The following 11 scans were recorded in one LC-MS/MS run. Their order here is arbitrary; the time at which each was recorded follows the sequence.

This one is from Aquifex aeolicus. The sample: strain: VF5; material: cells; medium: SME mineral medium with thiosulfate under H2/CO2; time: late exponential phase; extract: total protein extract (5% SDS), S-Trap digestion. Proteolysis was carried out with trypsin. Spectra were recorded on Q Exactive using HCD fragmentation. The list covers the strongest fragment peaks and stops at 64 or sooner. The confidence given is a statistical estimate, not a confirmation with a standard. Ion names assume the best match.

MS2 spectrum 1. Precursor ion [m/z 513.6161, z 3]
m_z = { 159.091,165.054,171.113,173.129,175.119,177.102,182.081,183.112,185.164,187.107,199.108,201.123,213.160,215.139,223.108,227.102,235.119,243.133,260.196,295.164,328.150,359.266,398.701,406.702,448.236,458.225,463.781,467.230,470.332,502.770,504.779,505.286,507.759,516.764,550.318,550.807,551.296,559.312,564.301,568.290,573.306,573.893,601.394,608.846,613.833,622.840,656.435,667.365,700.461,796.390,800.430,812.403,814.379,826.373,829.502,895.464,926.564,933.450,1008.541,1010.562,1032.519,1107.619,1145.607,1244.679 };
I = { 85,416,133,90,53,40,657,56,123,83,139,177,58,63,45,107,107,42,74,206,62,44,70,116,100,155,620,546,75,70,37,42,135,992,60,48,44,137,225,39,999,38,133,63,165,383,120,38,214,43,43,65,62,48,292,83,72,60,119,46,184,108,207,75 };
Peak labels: {"182.081": "y1 +Y", "295.164": "y2 +L", "235.119": "b2 +HP", "933.450": "b8", "467.230": "b8++", "1032.519": "b9 +V", "516.764": "b9++", "1145.607": "b10 +I", "573.306": "b10++", "1244.679": "b11 +V", "622.840": "b11++", "458.225": "b8-H2O++", "507.759": "b9-H2O++", "564.301": "b10-H2O++", "613.833": "b11-H2O++", "171.113": "int(AV)", "185.164": "int(VI-CO)", "199.108": "int(PE-CO)", "213.160": "int(VI)", "227.102": "int(PE)"}
Best match: HPEQRAVDVIVLY
Confidence: 0.99
Other possibilities: none
RT (min): 104.3

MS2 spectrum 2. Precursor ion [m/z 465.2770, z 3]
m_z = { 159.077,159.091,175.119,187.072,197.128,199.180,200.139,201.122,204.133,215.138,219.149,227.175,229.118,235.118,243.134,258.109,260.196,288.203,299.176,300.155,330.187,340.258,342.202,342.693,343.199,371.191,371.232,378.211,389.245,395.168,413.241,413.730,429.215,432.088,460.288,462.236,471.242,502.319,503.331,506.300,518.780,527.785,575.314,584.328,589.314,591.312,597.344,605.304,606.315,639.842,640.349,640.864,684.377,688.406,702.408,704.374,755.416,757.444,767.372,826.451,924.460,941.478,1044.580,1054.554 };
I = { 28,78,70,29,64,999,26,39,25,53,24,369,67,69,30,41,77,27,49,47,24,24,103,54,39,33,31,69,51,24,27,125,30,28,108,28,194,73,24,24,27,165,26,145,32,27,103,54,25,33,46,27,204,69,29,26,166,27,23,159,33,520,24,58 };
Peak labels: {"175.119": "y1 +R", "288.203": "y2 +L", "460.288": "y4 +AT", "597.344": "y5 +H", "299.176": "y5++", "684.377": "y6 +S", "342.693": "y6++", "755.416": "y7 +A", "378.211": "y7++", "826.451": "y8 +A", "413.730": "y8++", "941.478": "y9 +D", "471.242": "y9++", "1054.554": "y10 +I", "527.785": "y10++", "584.328": "y11++ +L", "640.864": "y12++ +I", "227.175": "b2 +II", "340.258": "b3 +L", "924.460": "y9-NH3", "462.236": "y9-H2O++", "518.780": "y10-H2O++", "199.180": "a2", "159.077": "int(AS)", "187.072": "int(DA)", "197.128": "int(TL-H2O)", "201.122": "int(ID-CO)", "215.138": "int(TL)", "229.118": "int(ID)", "258.109": "int(DAA)", "300.155": "int(IDA)", "342.202": "int(LID)", "371.191": "int(IDAA)", "413.241": "int(LIDA)"}
Best match: IILIDAASHATLR
Confidence: 0.99
Other possibilities: none
RT (min): 104.4

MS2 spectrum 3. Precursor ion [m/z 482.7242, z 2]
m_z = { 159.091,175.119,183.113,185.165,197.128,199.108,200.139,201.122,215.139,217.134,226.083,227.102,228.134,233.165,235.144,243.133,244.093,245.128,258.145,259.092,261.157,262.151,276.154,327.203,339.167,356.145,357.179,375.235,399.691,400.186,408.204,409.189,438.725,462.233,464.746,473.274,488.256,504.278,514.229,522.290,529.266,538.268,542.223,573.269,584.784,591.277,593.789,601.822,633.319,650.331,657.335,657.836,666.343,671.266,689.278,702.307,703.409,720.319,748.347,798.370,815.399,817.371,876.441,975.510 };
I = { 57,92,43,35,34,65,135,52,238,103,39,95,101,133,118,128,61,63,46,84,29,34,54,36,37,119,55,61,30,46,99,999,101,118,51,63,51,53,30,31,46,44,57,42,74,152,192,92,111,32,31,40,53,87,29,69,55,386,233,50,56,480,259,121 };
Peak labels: {"276.154": "y2 +EK", "462.233": "y3 +W", "591.277": "y4 +E", "720.319": "y5 +E", "817.371": "y6 +P", "409.189": "y6++", "245.128": "b2 +FP", "258.145": "y2-H2O", "573.269": "y4-H2O", "702.307": "y5-H2O", "400.186": "y6-H2O++", "217.134": "a2", "356.145": "int(PEE)", "542.223": "int(PEEW)", "671.266": "int(PEEWE)", "159.091": "imm W"}
Best match: FPEEWEK
Confidence: 0.99
Other possibilities: none
RT (min): 72.7

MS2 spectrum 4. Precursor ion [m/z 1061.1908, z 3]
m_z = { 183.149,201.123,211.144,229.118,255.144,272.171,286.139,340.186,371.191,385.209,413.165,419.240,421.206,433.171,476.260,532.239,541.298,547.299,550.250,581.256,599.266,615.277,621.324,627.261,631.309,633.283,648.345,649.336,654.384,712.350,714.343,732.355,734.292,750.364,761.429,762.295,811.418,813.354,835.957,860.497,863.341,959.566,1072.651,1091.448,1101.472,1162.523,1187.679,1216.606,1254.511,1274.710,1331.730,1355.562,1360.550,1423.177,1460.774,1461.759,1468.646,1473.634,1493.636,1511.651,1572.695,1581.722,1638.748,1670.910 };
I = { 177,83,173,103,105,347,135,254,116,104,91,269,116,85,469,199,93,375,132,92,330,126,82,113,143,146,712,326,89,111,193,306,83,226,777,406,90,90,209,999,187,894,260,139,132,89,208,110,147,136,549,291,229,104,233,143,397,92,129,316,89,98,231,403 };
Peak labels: {"272.171": "y2 +PR", "419.240": "y3 +F", "476.260": "y4 +G", "547.299": "y5 +A", "648.345": "y6 +T", "761.429": "y7 +I", "860.497": "y8 +V", "959.566": "y9 +V", "1072.651": "y10 +I", "1187.679": "y11 +D", "1274.710": "y12 +S", "1331.730": "y13 +G", "1460.774": "y14 +E", "1670.910": "y16 +PL", "835.957": "y16++", "1216.606": "y23++", "229.118": "b2 +VE", "286.139": "b3 +G", "550.250": "b5 +YT", "750.364": "b7 +VT", "1162.523": "b11", "1511.651": "b14 +GYE", "255.144": "y2-NH3", "532.239": "b5-H2O", "631.309": "b6-H2O", "732.355": "b7-H2O", "1493.636": "b14-H2O", "201.123": "a2", "183.149": "int(PL-CO)", "211.144": "int(PL)", "340.186": "int(EPL)", "413.165": "int(PEGE)", "421.206": "int(GYTV)", "599.266": "int(PLEGSD)"}
Best match: VEGYTVTPEGEGYEPLEGSDIVVITAGFPR
Confidence: 0.99
Other possibilities: none
Apparently also in the isolation window: VGVDLGILTYYDSVSDYDK (2+), giving b4 371.191, b6 541.298, y5 627.261, b7 654.384, y9 1091.448, y10 1254.511, y11 1355.562, y12 1468.646, y13 1581.722, y14 1638.748
RT (min): 141.5

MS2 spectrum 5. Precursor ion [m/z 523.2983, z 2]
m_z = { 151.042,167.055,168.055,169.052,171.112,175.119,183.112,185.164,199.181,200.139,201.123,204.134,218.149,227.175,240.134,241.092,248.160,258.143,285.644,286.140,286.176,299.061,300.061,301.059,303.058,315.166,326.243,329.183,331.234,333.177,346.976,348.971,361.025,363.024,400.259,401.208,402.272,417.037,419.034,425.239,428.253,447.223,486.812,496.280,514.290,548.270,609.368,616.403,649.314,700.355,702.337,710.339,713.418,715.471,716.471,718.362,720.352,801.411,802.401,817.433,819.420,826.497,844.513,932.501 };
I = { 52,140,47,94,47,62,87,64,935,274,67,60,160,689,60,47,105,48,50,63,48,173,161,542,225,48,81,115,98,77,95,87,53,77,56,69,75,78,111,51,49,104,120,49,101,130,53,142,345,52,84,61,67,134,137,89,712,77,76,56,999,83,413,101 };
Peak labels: {"204.134": "y2 +GK", "333.177": "y3 +E", "447.223": "y4 +N", "548.270": "y5 +T", "649.314": "y6 +T", "720.352": "y7 +A", "819.420": "y8 +V", "932.501": "y9 +L", "227.175": "b2 +LL", "326.243": "b3 +V", "713.418": "b7", "315.166": "y3-H2O", "702.337": "y7-H2O", "801.411": "y8-H2O", "802.401": "y8-NH3", "401.208": "y8-H2O++", "199.181": "a2", "514.290": "precursor-H2O++", "171.112": "int(VA)"}
Best match: LLVATTNEGK
Confidence: 0.99
Other possibilities: none
RT (min): 47.1

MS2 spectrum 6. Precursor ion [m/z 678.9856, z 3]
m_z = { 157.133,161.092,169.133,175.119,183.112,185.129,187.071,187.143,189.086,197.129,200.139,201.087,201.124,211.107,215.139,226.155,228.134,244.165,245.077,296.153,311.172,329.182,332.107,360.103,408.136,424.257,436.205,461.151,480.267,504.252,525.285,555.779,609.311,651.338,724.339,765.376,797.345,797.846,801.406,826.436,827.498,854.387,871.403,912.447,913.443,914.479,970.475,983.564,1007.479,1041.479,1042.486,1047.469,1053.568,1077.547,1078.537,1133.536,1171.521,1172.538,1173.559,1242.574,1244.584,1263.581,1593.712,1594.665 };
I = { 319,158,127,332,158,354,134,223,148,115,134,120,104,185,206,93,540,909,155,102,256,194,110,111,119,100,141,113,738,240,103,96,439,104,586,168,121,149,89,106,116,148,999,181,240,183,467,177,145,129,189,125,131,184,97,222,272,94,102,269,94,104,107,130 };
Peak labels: {"175.119": "y1 +R", "480.267": "y4 +PAH", "609.311": "y5 +E", "724.339": "y6 +D", "871.403": "y7 +F", "436.205": "y7++", "970.475": "y8 +V", "1133.536": "y9 +Y", "797.345": "y13++", "228.134": "b2 +IN", "329.182": "b3 +T", "296.153": "y5-H2O++", "854.387": "y7-NH3", "1244.584": "y10-H2O", "211.107": "b2-NH3", "311.172": "b3-H2O", "424.257": "b4-H2O", "1047.469": "b9-H2O", "200.139": "a2", "187.143": "int(TL-CO)", "197.129": "int(TL-H2O)", "215.139": "int(TL)", "245.077": "int(DE)", "332.107": "int(TDD)", "360.103": "int(DDE)", "461.151": "int(TDDE)", "797.846": "y13++ iso1"}
Best match: INTLTDDEYVFDEPAHR
Confidence: 0.99
Other possibilities: none
RT (min): 106.4

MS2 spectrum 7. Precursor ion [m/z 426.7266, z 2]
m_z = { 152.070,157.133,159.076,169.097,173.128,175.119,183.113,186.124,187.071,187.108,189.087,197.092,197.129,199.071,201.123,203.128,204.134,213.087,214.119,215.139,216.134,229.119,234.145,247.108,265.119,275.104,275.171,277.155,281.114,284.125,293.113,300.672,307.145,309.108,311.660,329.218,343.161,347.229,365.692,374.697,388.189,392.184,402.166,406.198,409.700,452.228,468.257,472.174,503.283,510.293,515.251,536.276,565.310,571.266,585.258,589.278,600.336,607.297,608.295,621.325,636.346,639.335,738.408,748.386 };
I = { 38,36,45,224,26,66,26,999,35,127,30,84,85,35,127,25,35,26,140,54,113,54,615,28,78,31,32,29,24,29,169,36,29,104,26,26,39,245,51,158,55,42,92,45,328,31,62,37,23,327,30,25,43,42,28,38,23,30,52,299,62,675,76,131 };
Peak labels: {"234.145": "y2 +SK", "347.229": "y3 +L", "510.293": "y4 +Y", "639.335": "y5 +E", "738.408": "y6 +V", "214.119": "b2 +NV", "343.161": "b3 +E", "216.134": "y2-H2O", "329.218": "y3-H2O", "621.325": "y5-H2O", "311.660": "y5-NH3++", "197.092": "b2-NH3", "186.124": "a2", "173.128": "int(LS-CO)", "183.113": "int(LS-H2O)", "201.123": "int(LS)", "229.119": "int(VE)", "265.119": "int(EY-CO)", "275.104": "int(EY-H2O)", "277.155": "int(YL)", "293.113": "int(EY)", "388.189": "int(EYL-H2O)", "392.184": "int(VEY)", "406.198": "int(EYL)"}
Best match: NVEYLSK
Confidence: 0.99
Other possibilities: none
RT (min): 40.2

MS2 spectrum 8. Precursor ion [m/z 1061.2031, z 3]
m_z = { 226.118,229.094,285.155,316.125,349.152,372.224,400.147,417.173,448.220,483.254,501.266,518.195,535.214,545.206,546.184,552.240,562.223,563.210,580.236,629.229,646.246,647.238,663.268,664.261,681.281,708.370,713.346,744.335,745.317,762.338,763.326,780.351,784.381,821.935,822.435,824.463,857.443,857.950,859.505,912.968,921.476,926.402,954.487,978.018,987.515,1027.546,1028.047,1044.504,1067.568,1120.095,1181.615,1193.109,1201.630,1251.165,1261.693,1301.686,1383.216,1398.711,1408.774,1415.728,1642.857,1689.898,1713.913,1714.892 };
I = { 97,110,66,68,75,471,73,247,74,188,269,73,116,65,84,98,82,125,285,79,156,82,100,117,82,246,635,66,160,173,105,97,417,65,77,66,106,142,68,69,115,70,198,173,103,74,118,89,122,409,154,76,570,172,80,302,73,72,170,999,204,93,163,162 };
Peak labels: {"372.224": "y3 +PQK", "501.266": "y4 +E", "713.346": "y6 +PD", "784.381": "y7 +A", "954.487": "y9 +GI", "1067.568": "y10 +L", "1181.615": "y11 +N", "1415.728": "y13 +PH", "708.370": "y13++", "1642.857": "y16 +GGI", "821.935": "y16++", "857.443": "y17++ +A", "921.476": "y18++ +Q", "978.018": "y19++ +L", "1027.546": "y20++ +V", "1120.095": "y22++ +GQ", "1201.630": "y23++ +Y", "1251.165": "y24++ +V", "1301.686": "y25++ +T", "1383.216": "y26++ +Y", "417.173": "b4", "580.236": "b5 +Y", "681.281": "b6 +T", "780.351": "b7 +V", "483.254": "y4-H2O", "1398.711": "y13-NH3", "912.968": "y18-NH3++", "1193.109": "y23-NH3++", "400.147": "b4-NH3", "562.223": "b5-H2O", "563.210": "b5-NH3", "663.268": "b6-H2O", "664.261": "b6-NH3", "762.338": "b7-H2O", "763.326": "b7-NH3", "552.240": "a5", "226.118": "int(PQ)", "229.094": "int(NN)", "285.155": "int(GQV)", "316.125": "int(SNN)", "349.152": "int(YGQ)", "448.220": "int(VYGQ)", "822.435": "y16++ iso1", "857.950": "y17++ iso1", "1028.047": "y20++ iso1"}
Best match: TSNNYTVYGQVLQAGGIPHNLGIAPDEPQK
Confidence: 0.99
Other possibilities: none
RT (min): 131.1

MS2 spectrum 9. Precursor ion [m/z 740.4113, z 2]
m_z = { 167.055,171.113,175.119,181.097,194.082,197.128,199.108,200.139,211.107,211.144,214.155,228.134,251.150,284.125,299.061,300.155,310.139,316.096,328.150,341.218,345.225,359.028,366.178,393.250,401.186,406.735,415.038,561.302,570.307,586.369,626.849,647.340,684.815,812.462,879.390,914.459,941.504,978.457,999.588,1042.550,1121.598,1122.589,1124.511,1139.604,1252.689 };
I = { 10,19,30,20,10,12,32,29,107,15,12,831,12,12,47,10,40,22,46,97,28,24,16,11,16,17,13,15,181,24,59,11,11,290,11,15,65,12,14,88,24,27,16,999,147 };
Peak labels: {"175.119": "y1 +R", "345.225": "y3 +GI", "586.369": "y5 +QI", "812.462": "y7 +PE", "406.735": "y7++", "941.504": "y8 +E", "1042.550": "y9 +T", "1139.604": "y10 +P", "570.307": "y10++", "1252.689": "y11 +I", "626.849": "y11++", "228.134": "b2 +VQ", "341.218": "b3 +I", "1121.598": "y10-H2O", "561.302": "y10-H2O++", "211.107": "b2-NH3", "200.139": "a2", "171.113": "int(IG)", "181.097": "int(PT-H2O)", "199.108": "int(PT)", "211.144": "int(IP)", "310.139": "int(PTE-H2O)", "328.150": "int(PTE)"}
Best match: VQIPTEPEQIGIR
Confidence: 0.99
Other possibilities: none
RT (min): 109.4

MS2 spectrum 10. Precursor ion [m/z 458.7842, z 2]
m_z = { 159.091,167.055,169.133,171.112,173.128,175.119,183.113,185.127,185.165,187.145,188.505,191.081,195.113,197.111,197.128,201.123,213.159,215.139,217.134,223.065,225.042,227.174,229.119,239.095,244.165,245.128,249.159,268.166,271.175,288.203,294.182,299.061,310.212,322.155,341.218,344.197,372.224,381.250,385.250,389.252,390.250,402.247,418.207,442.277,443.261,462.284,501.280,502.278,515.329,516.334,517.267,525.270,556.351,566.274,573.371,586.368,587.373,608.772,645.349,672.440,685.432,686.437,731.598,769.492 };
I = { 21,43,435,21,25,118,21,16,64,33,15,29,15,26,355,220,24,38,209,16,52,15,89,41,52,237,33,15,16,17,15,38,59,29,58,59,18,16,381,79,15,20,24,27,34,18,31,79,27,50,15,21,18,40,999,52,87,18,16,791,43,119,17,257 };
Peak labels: {"175.119": "y1 +R", "288.203": "y2 +L", "389.252": "y3 +T", "573.371": "y5 +IA", "672.440": "y6 +V", "769.492": "y7 +P", "385.250": "y7++", "245.128": "b2 +FP", "344.197": "b3 +V", "271.175": "y2-NH3", "372.224": "y3-NH3", "442.277": "y4-H2O", "443.261": "y4-NH3", "556.351": "y5-NH3", "217.134": "a2", "169.133": "int(PV-CO)", "185.127": "int(IA)", "185.165": "int(VI-CO)", "187.145": "int(TL-CO)", "197.128": "int(PV)", "213.159": "int(VI)", "215.139": "int(TL)", "310.212": "int(PVI)", "381.250": "int(PVIA)"}
Best match: FPVIATLR
Confidence: 0.99
Other possibilities: none
Apparently also in the isolation window: DIVALINR (2+), giving b2 229.119, y3 402.247, y4 515.329, y5 586.368, y6 685.432
RT (min): 104.6

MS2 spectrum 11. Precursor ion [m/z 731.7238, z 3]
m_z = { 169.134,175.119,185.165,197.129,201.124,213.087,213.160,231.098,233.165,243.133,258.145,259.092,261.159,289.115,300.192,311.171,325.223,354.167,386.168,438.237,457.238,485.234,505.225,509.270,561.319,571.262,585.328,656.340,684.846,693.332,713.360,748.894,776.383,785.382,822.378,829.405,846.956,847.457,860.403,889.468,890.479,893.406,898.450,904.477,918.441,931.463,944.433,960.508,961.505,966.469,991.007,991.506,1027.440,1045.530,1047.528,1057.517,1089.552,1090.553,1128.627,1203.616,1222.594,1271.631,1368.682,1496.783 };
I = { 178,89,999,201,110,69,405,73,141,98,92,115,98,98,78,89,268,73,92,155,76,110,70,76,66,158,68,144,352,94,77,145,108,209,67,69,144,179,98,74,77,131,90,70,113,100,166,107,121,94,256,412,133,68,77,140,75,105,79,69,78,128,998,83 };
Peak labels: {"438.237": "y3 +YQK", "509.270": "y4 +A", "656.340": "y5 +F", "785.382": "y6 +E", "1045.530": "y8 +FI", "1271.631": "y10 +PE", "1368.682": "y11 +P", "684.846": "y11++", "1496.783": "y12 +K", "748.894": "y12++", "846.956": "y14++ +PV", "991.007": "y17++ +SSN", "213.160": "b2 +VI", "300.192": "b3 +S", "258.145": "y2-NH3", "185.165": "a2", "169.134": "int(PV-CO)", "197.129": "int(PV)", "201.124": "int(IS)", "233.165": "int(FI-CO)", "243.133": "int(IE)", "261.159": "int(FI)", "289.115": "int(SSN)", "311.171": "int(NPV)", "325.223": "int(PVK)", "386.168": "int(SSNP)", "847.457": "y14++ iso1", "991.506": "y17++ iso1"}
Best match: VISSNPVKPPEFIEFAYQK
Confidence: 0.99
Other possibilities: none
RT (min): 126.9